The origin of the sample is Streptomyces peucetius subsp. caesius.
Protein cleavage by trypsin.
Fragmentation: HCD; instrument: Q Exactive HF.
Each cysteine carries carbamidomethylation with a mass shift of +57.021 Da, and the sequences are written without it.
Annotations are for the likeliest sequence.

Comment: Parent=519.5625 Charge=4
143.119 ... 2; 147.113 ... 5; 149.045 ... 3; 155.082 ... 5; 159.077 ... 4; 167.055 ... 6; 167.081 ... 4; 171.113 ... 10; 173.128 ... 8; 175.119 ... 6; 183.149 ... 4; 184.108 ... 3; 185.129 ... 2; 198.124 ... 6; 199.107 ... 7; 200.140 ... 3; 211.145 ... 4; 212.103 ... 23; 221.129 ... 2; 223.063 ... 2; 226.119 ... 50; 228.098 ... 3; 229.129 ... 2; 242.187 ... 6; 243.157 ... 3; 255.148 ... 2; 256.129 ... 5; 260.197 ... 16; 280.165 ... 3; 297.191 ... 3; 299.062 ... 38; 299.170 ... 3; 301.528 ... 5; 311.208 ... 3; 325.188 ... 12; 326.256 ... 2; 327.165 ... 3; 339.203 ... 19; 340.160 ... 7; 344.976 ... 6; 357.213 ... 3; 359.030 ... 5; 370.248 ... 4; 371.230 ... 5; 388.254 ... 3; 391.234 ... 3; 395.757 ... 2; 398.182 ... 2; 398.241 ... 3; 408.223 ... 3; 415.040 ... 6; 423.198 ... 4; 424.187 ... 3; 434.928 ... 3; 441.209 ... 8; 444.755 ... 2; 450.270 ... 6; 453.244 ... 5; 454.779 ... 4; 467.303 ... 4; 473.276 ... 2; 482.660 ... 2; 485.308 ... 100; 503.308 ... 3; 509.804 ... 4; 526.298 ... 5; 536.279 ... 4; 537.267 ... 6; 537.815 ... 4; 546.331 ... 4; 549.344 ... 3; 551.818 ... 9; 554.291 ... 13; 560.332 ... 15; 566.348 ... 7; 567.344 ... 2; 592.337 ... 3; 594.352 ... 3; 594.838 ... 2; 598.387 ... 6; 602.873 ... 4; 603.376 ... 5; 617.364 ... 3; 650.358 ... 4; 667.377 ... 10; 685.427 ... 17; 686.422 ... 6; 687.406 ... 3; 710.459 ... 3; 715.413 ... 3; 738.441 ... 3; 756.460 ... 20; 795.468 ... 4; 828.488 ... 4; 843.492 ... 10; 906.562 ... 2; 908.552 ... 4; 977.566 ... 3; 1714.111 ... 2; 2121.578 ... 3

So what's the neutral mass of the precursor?
2074.221 Da. Working: subtract the proton mass 1.00728 from the m/z, then multiply by 4.

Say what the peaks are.
147.113 y1, 155.082 int(PG), 159.077 int(SA), 171.113 a2, 183.149 int(LP-CO), 184.108 int(PN-CO), 198.124 int(PQ-CO), 199.107 b2, 211.145 int(LP), 212.103 int(PN), 226.119 int(PQ), 242.187 y2-H2O, 243.157 y4++, 256.129 b3, 260.197 y2, 299.170 a4, 325.188 int(LPN), 327.165 b4, 339.203 int(IPQ), 340.160 int(PGAN), 371.230 y3-NH3, 388.254 y3, 398.241 b8++, 423.198 b5-H2O, 424.187 b5-NH3, 441.209 b5, 453.244 int(PGANI), 454.779 b9++, 485.308 y4, 503.308 b10++, 526.298 a6, 536.279 b6-H2O, 537.267 b6-NH3, 551.818 b11-NH3++, 554.291 b6, 560.332 b11++, 598.387 y5, 650.358 b7-NH3, 667.377 b7, 685.427 y6, 738.441 y7-H2O, 756.460 y7, 795.468 b8, 843.492 y8, 908.552 b9

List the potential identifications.
TPGANIIKLPNISASIPQLK (0.99)

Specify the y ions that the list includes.
y1, y2, y3, y4, y5, y6, y7 and y8.

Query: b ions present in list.
b2, b3, b4, b5, b6, b7, b8, b9, b10 and b11.